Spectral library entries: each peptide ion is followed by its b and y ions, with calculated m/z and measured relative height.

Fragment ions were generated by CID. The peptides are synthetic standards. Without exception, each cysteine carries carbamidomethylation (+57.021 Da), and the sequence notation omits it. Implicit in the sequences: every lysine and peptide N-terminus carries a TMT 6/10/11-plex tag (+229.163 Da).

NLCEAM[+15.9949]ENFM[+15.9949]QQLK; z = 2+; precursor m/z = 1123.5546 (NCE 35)
376.276 / 0.50 (y1); 617.418 / 0.25 (y3); 746.370 / 0.50 (b4); 817.408 / 0.25 (b5)
1093.486 / 1.00 (b7); 1153.624 / 0.25 (y7); 1282.666 / 0.25 (y8); 1500.739 / 0.25 (y10)
1501.632 / 0.25 (b10); 1629.781 / 0.25 (y11); 1870.833 / 0.25 (b13)

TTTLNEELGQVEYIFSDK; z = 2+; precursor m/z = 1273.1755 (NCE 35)
376.276 / 0.40 (y1); 432.266 / 0.07 (b2); 491.303 / 0.13 (y2); 533.313 / 0.19 (b3)
578.335 / 0.30 (y3); 646.397 / 0.26 (b4); 707.874 / 0.03 (y10 2+); 725.403 / 0.73 (y4)
760.440 / 0.32 (b5); 838.487 / 0.35 (y5); 889.483 / 0.55 (b6); 950.481 / 0.01 (y14 2+)
1001.551 / 0.70 (y6); 1018.525 / 1.00 (b7); 1108.070 / 0.02 (y17 2+); 1130.593 / 0.74 (y7)
1131.609 / 0.96 (b8); 1188.631 / 0.32 (b9); 1229.661 / 0.61 (y8); 1316.690 / 0.59 (b10)
1357.720 / 0.16 (y9); 1414.742 / 0.98 (y10); 1415.758 / 0.89 (b11); 1527.826 / 0.65 (y11)
1544.801 / 0.54 (b12); 1656.868 / 0.46 (y12); 1707.864 / 0.41 (b13); 1785.911 / 0.19 (y13)
1820.948 / 0.55 (b14); 1899.954 / 0.37 (y14); 1968.016 / 0.19 (b15)

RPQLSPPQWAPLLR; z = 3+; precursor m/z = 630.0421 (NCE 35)
249.674 / 0.03 (y4 2+); 288.203 / 0.03 (y2); 306.195 / 0.07 (b3 2+); 362.737 / 0.04 (b4 2+)
378.232 / 0.08 (y6 2+); 386.271 / 0.09 (b1); 401.287 / 0.03 (y3); 406.253 / 0.32 (b5 2+)
442.261 / 0.08 (y7 2+); 454.779 / 0.20 (b6 2+); 483.324 / 0.07 (b2); 490.787 / 0.16 (y8 2+)
498.340 / 0.45 (y4); 503.306 / 0.19 (b7 2+); 539.314 / 0.90 (y9 2+); 567.335 / 0.85 (b8 2+)
569.377 / 0.39 (y5); 582.830 / 0.02 (y10 2+); 611.383 / 0.19 (b3); 639.372 / 0.02 (y11 2+)
660.375 / 0.47 (b9 2+); 695.893 / 1.00 (b10 2+); 703.401 / 0.01 (y12 2+); 724.467 / 0.08 (b4)
744.420 / 0.06 (b11 2+); 751.928 / 0.06 (y13 2+); 755.456 / 0.59 (y6); 800.962 / 0.44 (b12 2+)
811.499 / 0.44 (b5); 857.504 / 0.26 (b13 2+); 883.515 / 0.17 (y7); 908.552 / 0.04 (b6)
980.568 / 0.47 (y8); 1005.604 / 0.01 (b7); 1077.620 / 0.25 (y9); 1133.663 / 0.09 (b8)
1164.652 / 0.05 (y10); 1277.736 / 0.01 (y11); 1319.742 / 0.01 (b9); 1390.779 / 0.03 (b10)

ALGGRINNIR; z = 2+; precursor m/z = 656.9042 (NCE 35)
288.203 / 0.16 (y2); 301.207 / 0.52 (b1); 342.721 / 0.12 (b5 2+); 393.241 / 0.08 (y6 2+)
402.246 / 0.12 (y3); 414.291 / 0.40 (b2); 421.751 / 0.04 (y7 2+); 450.262 / 0.04 (y8 2+)
456.285 / 0.16 (b7 2+); 471.313 / 0.24 (b3); 506.804 / 0.08 (y9 2+); 513.306 / 0.48 (b8 2+)
516.289 / 0.28 (y4); 528.334 / 0.16 (b4); 569.848 / 0.80 (b9 2+); 629.373 / 0.76 (y5)
684.435 / 0.28 (b5); 785.474 / 0.04 (y6); 797.519 / 0.12 (b6); 842.495 / 0.08 (y7)
899.517 / 0.20 (y8); 911.562 / 0.20 (b7); 1012.601 / 0.12 (y9); 1025.605 / 0.32 (b8)
1138.689 / 1.00 (b9)

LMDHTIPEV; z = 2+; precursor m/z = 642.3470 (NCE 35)
343.254 / 0.23 (b1); 344.182 / 0.56 (y3); 405.703 / 0.06 (y7 2+); 414.218 / 0.02 (b5 2+)
457.266 / 0.03 (y4); 470.760 / 0.06 (b6 2+); 519.286 / 0.02 (b7 2+); 583.807 / 0.09 (b8 2+)
589.322 / 0.03 (b3); 726.381 / 0.02 (b4); 827.428 / 0.04 (b5); 940.512 / 1.00 (b6)
941.440 / 0.39 (y8)

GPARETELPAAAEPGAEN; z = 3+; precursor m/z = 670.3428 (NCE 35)
487.215 / 0.26 (y5); 542.303 / 0.09 (b8 2+); 616.257 / 0.08 (y6); 626.348 / 0.13 (b10 2+)
661.867 / 0.12 (b11 2+); 687.294 / 0.01 (y7); 697.385 / 0.25 (b12 2+); 758.332 / 0.02 (y8)
761.907 / 1.00 (b13 2+); 838.944 / 0.02 (b15 2+); 874.462 / 0.10 (b16 2+); 926.421 / 0.04 (y10)
938.984 / 0.11 (b17 2+)

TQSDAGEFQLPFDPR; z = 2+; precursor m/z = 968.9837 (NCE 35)
272.172 / 0.12 (y2); 436.735 / 0.01 (y7 2+); 459.276 / 0.01 (b2); 546.308 / 0.01 (b3)
631.320 / 0.04 (y5); 661.335 / 0.17 (b4); 732.373 / 0.02 (b5); 744.404 / 0.02 (y6)
789.394 / 0.01 (b6); 918.437 / 0.07 (b7); 1019.531 / 0.03 (y8); 1065.505 / 0.03 (b8)
1193.564 / 0.06 (b9); 1276.632 / 0.10 (y11); 1306.648 / 0.19 (b10); 1665.796 / 1.00 (b13)